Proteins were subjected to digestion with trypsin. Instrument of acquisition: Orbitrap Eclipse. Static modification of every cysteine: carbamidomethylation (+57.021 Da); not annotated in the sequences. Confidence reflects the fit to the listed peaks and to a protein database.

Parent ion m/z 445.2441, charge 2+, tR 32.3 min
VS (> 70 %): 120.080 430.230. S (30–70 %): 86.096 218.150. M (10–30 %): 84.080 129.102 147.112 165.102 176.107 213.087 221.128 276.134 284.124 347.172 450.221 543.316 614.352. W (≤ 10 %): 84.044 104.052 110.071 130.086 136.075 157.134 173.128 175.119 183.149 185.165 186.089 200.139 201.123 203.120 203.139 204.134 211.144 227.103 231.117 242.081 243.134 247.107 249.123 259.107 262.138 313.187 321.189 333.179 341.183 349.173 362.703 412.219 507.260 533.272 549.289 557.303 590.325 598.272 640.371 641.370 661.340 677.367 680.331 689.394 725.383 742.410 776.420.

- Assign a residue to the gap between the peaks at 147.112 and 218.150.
  For a gap of 71.038, the match is alanine (A), with residue mass 71.037.

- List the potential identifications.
  FQALPDAK
Confidence in the match: 0.99
Next best: nothing close

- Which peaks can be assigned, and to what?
  147.11 [y1], 218.15 [y2], 333.18 [y3], 430.23 [y4], 543.32 [y5], 614.35 [y6], 742.41 [y7], 276.13 [b2], 347.17 [b3], 557.30 [b5], 129.10 [y1-H2O], 130.09 [y1-NH3], 200.14 [y2-H2O], 201.12 [y2-NH3], 412.22 [y4-H2O], 725.38 [y7-NH3], 362.70 [y7-H2O++], 259.11 [b2-NH3], 183.15 [int LP-CO], 211.14 [int LP], 213.09 [int PD], 284.12 [int PDA], 313.19 [int QAL], 84.04 [imm Q-NH3], 84.08 [imm K-NH3], 86.10 [imm L/I], 120.08 [imm F]

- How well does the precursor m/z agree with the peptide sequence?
  Theoretical m/z = 445.2425, thus error = +3.5 ppm.